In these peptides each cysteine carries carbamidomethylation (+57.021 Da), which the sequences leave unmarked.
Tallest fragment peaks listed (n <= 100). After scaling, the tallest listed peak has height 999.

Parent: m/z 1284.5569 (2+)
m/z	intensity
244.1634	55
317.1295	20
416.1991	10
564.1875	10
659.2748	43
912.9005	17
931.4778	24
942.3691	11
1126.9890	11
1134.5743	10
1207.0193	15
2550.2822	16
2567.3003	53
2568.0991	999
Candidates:
- GVCVGADWDGGGGMDGFEDITDLPK | tentative
Marked peaks: 244.1634 = y2, 317.1295 = b3, 416.1991 = b4, 1134.5743 = y10, 2568.0991 = prec

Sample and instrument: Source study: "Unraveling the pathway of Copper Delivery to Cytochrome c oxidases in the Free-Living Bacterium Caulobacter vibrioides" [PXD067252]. The sample was obtained from Caulobacter vibrioides NA1000. Sample details: strain: NA1000; material: whole cells. Protease: trypsin. The mass spectrometer was timsTOF Pro.